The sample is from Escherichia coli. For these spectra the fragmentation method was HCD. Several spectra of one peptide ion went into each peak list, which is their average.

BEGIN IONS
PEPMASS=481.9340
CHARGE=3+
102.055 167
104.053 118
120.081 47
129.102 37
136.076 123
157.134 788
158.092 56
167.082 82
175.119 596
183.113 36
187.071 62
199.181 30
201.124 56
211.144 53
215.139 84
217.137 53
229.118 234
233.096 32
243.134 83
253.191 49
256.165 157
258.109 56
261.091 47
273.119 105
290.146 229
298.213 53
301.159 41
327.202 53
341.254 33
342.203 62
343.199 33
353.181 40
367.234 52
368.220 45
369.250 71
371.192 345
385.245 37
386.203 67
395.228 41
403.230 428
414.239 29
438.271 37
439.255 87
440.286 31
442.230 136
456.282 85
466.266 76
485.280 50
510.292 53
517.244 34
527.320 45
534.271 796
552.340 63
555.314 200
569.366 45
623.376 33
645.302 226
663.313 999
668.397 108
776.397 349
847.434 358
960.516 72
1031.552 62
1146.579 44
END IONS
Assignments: 175.119 -> y1 | 290.146 -> y2 | 403.230 -> y3 | 534.271 -> y4 | 663.313 -> y5 | 776.397 -> y6 | 847.434 -> y7 | 960.516 -> y8 | 1031.552 -> y9 | 1146.579 -> y10 | 298.213 -> b3 | 668.397 -> b7 | 158.092 -> y1-NH3 | 273.119 -> y2-NH3 | 386.203 -> y3-NH3 | 517.244 -> y4-NH3 | 645.302 -> y5-H2O | 395.228 -> b4-H2O | 466.266 -> b5-H2O | 157.134 -> a2 | 187.071 -> internal DA | 201.124 -> internal LD-CO | 215.139 -> internal IE-CO | 229.118 -> internal LD | 233.096 -> internal EM-CO | 243.134 -> internal IE | 256.165 -> internal ALA | 261.091 -> internal EM | 342.203 -> internal LLD | 369.250 -> internal ALAI | 371.192 -> internal DALA | 102.055 -> E immonium | 104.053 -> M immonium
Top candidate: ALLDALAIEMLDR (confident, 99%)
Modifications: none; Theoretical neutral mass: 1442.7803 Da; Bonds covered: 10 of 12; Order not fixed by the main ion series: A1-L3